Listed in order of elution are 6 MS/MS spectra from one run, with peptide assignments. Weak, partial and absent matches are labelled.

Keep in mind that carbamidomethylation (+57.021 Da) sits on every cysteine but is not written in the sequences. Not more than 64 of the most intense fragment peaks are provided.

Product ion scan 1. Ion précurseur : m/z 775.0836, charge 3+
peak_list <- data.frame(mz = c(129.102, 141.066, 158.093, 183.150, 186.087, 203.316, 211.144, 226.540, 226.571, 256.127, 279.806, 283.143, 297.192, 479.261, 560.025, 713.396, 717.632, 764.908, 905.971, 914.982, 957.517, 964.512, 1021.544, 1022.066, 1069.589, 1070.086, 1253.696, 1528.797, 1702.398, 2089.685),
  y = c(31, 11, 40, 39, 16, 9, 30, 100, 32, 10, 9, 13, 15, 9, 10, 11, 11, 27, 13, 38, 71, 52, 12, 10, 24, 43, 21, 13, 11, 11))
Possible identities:
#1 NAPIVSNVTSSPAKPVLSNASNR [0.90]
Monoisotopic mass: 2322.2292 Da
Mass error: -0.1 ppm
Protein match: ubiquitinyl hydrolase 1 (FOMPIDRAFT_72574, S8E7A4)
Peak assignments: 158.093 a2, 183.150 int(PI-CO), 186.087 b2, 211.144 int(PI), 283.143 b3, 297.192 int(PAK), 479.261 y9^2, 713.396 y21^3, 764.908 y15^2, 905.971 y18-H2O^2, 914.982 y18^2, 957.517 y9, 964.512 y19^2, 1069.589 y21^2, 1070.086 y21^2 isotope, 1253.696 y12, 1528.797 y15

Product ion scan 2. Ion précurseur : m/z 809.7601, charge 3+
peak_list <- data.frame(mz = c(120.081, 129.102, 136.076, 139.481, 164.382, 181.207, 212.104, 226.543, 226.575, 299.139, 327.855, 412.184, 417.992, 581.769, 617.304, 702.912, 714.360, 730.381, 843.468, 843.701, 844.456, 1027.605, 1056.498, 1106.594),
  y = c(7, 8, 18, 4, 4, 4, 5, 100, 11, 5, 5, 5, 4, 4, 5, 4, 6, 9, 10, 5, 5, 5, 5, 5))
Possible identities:
#1 [+42.0106]-AQTSPDQKVQFQALLLANEQR [0.60]
Peak assignments: 120.081 imm. F, 412.184 b4-H2O, 617.304 y5, 730.381 y6, 843.468 y7, 1027.605 y9

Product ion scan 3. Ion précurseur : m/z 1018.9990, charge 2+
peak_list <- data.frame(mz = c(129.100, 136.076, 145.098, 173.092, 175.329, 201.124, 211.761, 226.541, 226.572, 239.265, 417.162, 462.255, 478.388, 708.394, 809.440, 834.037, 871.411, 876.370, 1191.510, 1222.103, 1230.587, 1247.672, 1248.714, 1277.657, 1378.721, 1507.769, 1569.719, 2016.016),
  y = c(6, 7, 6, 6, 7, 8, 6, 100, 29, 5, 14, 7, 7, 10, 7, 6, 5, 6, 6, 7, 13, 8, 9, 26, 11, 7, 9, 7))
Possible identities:
#1 TAEDLETPEELTFVLDSK [0.90]
Monoisotopic mass: 2035.9837 Da
Mass error: -0.1 ppm
Protein match: Carnitine O-acetyltransferase, mitochondrial (FOMPIDRAFT_1025351, S8DZF3)
Peak assignments: 145.098 a2, 173.092 b2, 417.162 b4, 462.255 y4, 708.394 y6, 809.440 y7, 1277.657 y11, 1378.721 y12, 1507.769 y13

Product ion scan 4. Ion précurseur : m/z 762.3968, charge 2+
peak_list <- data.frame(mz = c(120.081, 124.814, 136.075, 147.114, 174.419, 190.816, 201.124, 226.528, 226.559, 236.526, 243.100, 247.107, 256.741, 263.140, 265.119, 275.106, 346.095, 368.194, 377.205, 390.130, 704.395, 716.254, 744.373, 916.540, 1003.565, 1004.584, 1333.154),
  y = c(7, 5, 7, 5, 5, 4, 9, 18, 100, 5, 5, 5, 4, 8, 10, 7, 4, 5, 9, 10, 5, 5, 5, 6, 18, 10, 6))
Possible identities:
#1 EYDISLVDLVTEK [0.90]
Monoisotopic mass: 1522.7767 Da
Mass error: +1.6 ppm
Protein match: HECT-type E3 ubiquitin transferase (FOMPIDRAFT_1045646, S8EIH5)
Peak assignments: 136.075 imm. Y, 147.114 y1, 265.119 a2, 275.106 b2-H2O, 377.205 y3, 390.130 b3-H2O, 916.540 y8, 1003.565 y9

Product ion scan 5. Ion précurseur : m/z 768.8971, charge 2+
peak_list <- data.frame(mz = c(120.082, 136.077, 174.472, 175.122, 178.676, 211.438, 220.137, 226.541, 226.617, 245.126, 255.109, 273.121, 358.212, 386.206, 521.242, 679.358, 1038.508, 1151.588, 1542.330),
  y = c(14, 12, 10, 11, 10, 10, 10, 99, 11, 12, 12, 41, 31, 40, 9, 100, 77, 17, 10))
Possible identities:
#1 GTNIIPFDPFYPR [0.90]
Monoisotopic mass: 1535.7773 Da
Mass error: +1.5 ppm
Protein match: Beta-mannosidase A (FOMPIDRAFT_63334, S8F5T1)
Peak assignments: 120.082 imm. F, 136.077 imm. Y, 175.122 y1, 245.126 a3, 255.109 b3-H2O, 273.121 b3, 358.212 a4, 386.206 b4, 679.358 y5, 1038.508 y8, 1151.588 y9

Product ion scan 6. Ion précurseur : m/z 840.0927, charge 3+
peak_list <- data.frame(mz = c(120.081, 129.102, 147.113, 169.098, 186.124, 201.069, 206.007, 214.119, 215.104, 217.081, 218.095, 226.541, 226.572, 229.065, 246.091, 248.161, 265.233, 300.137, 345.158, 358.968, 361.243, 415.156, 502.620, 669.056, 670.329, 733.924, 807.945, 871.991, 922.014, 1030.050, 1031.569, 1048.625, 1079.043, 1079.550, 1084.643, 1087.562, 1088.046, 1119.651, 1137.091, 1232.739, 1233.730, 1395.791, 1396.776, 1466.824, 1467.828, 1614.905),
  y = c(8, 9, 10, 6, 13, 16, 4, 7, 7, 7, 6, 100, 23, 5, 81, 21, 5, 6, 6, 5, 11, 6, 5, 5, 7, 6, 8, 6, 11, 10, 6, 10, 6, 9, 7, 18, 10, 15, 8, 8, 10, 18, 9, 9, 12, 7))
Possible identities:
#1 MNVDTDTQFAYLAGIRDFVLTK [0.99]
Monoisotopic mass: 2517.2574 Da
Mass error: -0.4 ppm
Protein match: Fructose-bisphosphate aldolase (FOMPIDRAFT_1050906, S8FLI7)
Peak assignments: 120.081 imm. F, 129.102 y1-H2O, 147.113 y1, 186.124 int(NV-CO), 214.119 int(NV), 215.104 int(VD), 217.081 int(DT), 218.095 a2, 229.065 b2-NH3, 246.091 b2, 248.161 y2, 345.158 b3, 361.243 y3, 733.924 y13^2, 922.014 y16^2, 1030.050 y18^2, 1031.569 y9-NH3, 1048.625 y9, 1079.043 y19-NH3^2, 1079.550 y19-NH3^2 isotope, 1087.562 y19^2, 1119.651 y10, 1137.091 y20^2, 1232.739 y11, 1395.791 y12, 1466.824 y13, 1467.828 y13 isotope

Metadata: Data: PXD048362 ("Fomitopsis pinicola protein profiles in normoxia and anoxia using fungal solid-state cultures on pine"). Organism(s): Fomitopsis pinicola. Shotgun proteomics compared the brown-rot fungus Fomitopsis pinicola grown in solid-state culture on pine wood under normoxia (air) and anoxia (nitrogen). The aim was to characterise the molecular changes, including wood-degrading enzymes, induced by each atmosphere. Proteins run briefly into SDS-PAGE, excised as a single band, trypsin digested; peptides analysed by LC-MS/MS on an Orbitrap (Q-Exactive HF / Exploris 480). Protease used: trypsin. Run on Orbitrap Exploris 480.